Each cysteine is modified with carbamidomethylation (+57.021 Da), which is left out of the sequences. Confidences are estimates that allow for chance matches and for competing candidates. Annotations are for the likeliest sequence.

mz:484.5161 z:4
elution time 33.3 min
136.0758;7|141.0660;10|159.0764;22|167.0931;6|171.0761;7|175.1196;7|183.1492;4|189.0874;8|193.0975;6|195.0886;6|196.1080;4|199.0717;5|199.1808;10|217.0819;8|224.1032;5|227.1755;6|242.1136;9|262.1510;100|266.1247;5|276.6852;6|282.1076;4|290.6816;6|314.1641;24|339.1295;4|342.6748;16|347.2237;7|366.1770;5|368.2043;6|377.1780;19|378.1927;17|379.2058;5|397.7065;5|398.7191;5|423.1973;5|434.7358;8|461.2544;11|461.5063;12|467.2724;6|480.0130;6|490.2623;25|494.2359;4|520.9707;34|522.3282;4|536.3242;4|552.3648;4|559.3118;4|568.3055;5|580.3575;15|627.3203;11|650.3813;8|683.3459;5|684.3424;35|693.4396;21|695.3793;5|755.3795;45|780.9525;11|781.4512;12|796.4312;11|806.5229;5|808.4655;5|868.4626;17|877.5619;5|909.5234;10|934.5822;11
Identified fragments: y1 (175.1196), y2 (262.1510), y3 (377.1780), y4 (490.2623), y5 (627.3203), y5^2+ (314.1641), y6 (684.3424), y6^2+ (342.6748), y7 (755.3795), y7^2+ (378.1927), y8 (868.4626), y8^2+ (434.7358), y14^2+ (780.9525), y14^3+ (520.9707), y15^3+ (559.3118), b2 (159.0764), b2-H2O (141.0660), b3-H2O (242.1136), p-H2O^4+ (480.0130), int(GH-CO) (167.0931), int(TD-CO) (189.0874), int(GH) (195.0886), int(TD-H2O) (199.0717), int(II-CO) (199.1808), int(TD) (217.0819), int(II) (227.1755), int(AGH) (266.1247), int(HID) (366.1770), int(PNR) (368.2043), int(IAGH) (379.2058), int(GHID) (423.1973), int(PNRV) (467.2724), int(PNRVI) (580.3575), int(PNRVII) (693.4396), y14^2+ iso1 (781.4512)
Candidates: {"GTTDPNRVIIIAGHIDSR": "confident, 99%"}
Calculated monoisotopic mass: 1934.0334 Da; Error: +1.0 ppm; Cleavages seen: 11 of 17; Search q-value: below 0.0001; From protein: M28 Zn-Peptidase (CCNA_00933, A0A0H3C4Z2); Observed mass: 1934.035 Da

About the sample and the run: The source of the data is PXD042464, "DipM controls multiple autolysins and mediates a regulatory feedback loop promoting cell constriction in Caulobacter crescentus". The sample was taken from Caulobacter vibrioides. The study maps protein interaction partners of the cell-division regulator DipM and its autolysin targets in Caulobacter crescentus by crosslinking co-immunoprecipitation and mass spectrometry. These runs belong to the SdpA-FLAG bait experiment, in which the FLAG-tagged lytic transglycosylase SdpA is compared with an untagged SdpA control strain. Experimental condition: strain: NA1000 derivative; material: cells; extract: anti-FLAG co-immunoprecipitation after formaldehyde crosslinking. Proteins were digested with trypsin. Fragmentation: HCD; instrument: Q Exactive Plus.